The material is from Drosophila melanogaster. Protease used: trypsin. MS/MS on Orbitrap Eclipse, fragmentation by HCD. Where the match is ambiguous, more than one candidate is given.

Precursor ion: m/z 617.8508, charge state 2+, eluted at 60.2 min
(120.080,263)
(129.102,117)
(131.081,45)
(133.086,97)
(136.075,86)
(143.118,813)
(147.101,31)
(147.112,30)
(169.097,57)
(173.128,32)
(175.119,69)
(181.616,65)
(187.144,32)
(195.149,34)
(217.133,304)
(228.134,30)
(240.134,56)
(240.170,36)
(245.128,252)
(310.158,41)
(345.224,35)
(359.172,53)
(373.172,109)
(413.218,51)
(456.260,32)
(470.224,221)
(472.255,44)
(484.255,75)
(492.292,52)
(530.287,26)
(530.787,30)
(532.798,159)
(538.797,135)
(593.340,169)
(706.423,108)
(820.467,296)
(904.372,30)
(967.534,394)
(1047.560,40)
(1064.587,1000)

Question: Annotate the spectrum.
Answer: 175.119 y1 +R; 345.224 y3 +GL; 492.292 y4 +F; 593.340 y5 +T; 706.423 y6 +L; 820.467 y7 +N; 967.534 y8 +F; 1064.587 y9 +P; 532.798 y9^2; 1047.560 y9-NH3; 143.118 a1; 240.170 a2; 217.133 int. PF-CO; 228.134 int. NL; 245.128 int. PF; 359.172 int. PFN; 472.255 int. PFNL; 120.080 Imm-F

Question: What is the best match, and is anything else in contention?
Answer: (+57.02)-IPFNLTFGLR
Chance of being right: 90%
Could also be: -

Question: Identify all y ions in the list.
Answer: y1, y3, y4, y5, y6, y7, y8 and y9.

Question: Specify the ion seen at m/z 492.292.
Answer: The peak at m/z 492.292 is the ion y4, which here means the last 4 residues (FGLR), charge 1+.

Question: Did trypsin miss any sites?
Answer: Missed cleavages: none.

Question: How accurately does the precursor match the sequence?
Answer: The expected m/z is 617.8508, making the error 0.0 ppm.